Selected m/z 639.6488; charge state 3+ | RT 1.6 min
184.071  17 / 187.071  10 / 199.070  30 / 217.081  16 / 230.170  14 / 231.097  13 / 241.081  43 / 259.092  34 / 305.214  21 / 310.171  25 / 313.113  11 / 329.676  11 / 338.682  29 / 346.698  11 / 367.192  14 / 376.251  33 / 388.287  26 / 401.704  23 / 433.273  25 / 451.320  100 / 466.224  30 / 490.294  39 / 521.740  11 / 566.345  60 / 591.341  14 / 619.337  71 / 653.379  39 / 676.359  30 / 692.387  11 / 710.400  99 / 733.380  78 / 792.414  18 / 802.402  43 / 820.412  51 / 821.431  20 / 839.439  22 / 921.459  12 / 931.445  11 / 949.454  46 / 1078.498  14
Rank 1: [TMTpro]-AGGEGGSEEEGSDK[TMTpro] - secure, 99%
Modified residues: a TMTpro tag on the N-terminus and a TMTpro tag on K14; Chemical formula: C65[13C]14H127N17[15N]4O33; From protein: Neurofilament medium polypeptide (NEFM, P07197); Residues: 777-790; Protein's organism: Homo sapiens; Order not shown by the fragments: none
Marked peaks:
  451.320 y1
  566.345 y2
  653.379 y3
  710.400 y4
  839.439 y5
  376.251 b1
  433.273 b2
  490.294 b3
  619.337 b4
  676.359 b5
  733.380 b6
  820.412 b7
  949.454 b8
  1078.498 b9
  692.387 y4-H2O
  346.698 y4-H2O++
  821.431 y5-H2O
  802.402 b7-H2O
  931.445 b8-H2O
  591.341 a4
  792.414 a7
  921.459 a8
  187.071 int(GE)
  199.070 int(SE-H2O)
  217.081 int(SE)
  231.097 int(EE-CO)
  241.081 int(EE-H2O)
  259.092 int(EE)
  305.214 tag ion

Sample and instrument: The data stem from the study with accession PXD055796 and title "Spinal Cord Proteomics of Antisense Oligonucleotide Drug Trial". The sample originates from Homo sapiens. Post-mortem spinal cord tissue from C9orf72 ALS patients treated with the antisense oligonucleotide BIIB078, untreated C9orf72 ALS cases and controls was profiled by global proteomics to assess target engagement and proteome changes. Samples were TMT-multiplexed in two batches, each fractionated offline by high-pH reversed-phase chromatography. The sample: run type: fraction series; material: spinal cord tissue; extract: high-pH reversed-phase peptide fraction; fraction: 24. Proteins were proteolysed with trypsin. The fragmentation method was HCD, and the measurements were made on Orbitrap Astral.